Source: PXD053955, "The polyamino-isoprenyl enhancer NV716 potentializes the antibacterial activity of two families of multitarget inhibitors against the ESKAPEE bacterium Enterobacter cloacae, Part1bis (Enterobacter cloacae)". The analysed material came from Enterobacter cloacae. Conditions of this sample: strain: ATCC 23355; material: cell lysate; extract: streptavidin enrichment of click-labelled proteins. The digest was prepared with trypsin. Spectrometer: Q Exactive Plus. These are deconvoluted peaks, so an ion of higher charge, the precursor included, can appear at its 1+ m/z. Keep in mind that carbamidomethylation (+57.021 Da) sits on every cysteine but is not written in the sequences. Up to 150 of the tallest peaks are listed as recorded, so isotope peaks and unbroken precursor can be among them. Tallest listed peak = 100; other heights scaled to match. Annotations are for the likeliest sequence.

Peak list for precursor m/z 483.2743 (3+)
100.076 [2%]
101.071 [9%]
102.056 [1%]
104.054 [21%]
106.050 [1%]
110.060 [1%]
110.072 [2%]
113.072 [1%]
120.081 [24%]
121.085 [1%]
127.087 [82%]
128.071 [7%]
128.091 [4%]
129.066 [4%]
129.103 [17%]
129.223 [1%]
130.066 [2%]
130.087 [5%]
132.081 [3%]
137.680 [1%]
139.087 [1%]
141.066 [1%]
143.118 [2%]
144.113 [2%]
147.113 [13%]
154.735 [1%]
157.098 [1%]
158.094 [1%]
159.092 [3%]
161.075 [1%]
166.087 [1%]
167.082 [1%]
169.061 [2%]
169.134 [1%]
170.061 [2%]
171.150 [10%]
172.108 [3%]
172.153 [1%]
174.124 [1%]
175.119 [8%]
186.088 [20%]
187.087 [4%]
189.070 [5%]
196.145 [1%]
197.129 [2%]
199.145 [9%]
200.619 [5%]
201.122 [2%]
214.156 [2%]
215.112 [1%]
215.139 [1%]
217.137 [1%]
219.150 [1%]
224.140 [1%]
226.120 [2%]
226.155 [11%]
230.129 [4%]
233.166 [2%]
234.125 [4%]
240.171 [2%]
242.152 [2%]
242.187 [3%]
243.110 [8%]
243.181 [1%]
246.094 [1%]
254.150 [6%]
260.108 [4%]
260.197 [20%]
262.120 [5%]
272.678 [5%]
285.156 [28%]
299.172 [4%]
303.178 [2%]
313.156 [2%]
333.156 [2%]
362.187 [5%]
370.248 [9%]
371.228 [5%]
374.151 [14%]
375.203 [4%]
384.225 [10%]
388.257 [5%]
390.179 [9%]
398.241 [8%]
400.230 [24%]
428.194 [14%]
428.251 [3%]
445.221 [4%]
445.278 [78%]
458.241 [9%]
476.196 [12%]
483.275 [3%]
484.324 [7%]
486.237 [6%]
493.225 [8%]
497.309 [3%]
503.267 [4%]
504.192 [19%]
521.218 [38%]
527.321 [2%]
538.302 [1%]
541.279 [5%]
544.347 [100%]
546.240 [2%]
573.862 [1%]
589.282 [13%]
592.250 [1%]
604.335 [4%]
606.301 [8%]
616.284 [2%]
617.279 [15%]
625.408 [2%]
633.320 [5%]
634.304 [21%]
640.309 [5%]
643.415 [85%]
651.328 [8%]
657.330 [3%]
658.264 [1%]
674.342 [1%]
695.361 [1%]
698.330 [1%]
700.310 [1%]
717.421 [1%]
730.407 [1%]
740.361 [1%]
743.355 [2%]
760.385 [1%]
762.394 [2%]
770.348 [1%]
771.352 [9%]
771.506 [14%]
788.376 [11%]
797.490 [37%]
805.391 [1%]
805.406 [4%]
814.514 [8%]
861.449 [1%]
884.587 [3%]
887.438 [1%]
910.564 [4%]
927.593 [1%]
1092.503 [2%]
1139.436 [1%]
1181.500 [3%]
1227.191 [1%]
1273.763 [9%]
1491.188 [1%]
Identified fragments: 147.113 y1+ +K | 260.197 y2+ +I | 388.257 y3+ +Q | 445.278 y4+ +G | 544.347 y5+ +V | 272.678 y5++ | 643.415 y6+ +V | 814.514 y7+ +K[Carbamyl] | 927.593 y8+ +L | 189.070 b2+ +MG | 260.108 b3+ +A | 374.151 b4+ +N | 521.218 b5+ +F | 634.304 b6+ +L | 805.406 b7+ +K[Carbamyl] | 129.103 y1-H2O+ | 130.087 y1-NH3+ | 242.187 y2-H2O+ | 370.248 y3-H2O+ | 371.228 y3-NH3+ | 428.251 y4-NH3+ | 527.321 y5-NH3+ | 797.490 y7-NH3+ | 504.192 b5-NH3+ | 617.279 b6-NH3+ | 788.376 b7-NH3+ | 161.075 a2+ | 493.225 a5+ | 483.275 precursor+++ | 129.066 int(GA) | 157.098 int(VG) | 158.094 int(AN-CO) | 171.150 int(VV-CO) | 186.088 int(AN) | 199.145 int(VV) | 214.156 int(QI-CO) | 234.125 int(NF-CO) | 242.152 int(QI) | 243.110 int(GAN) | 262.120 int(NF) | 285.156 int(VGQ) | 299.172 int(GQI) | 333.156 int(ANF) | 375.203 int(NFL) | 384.225 int(VVGQ) | 390.179 int(GANF) | 398.241 int(VGQI) | 101.071 immonium Q | 104.054 immonium M | 120.081 immonium F | 121.085 immonium F isotope | 172.153 int(VV-CO) isotope
Best hit: MGANFLK[Carbamyl]VVGQIK
Certainty: strong
Alternatives: n/a
Molecular formula: C65H110N18O17S
Explained intensity: 65%
Cleavages seen: 11 of 12
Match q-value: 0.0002
Order not fixed by the main ion series: M1-G2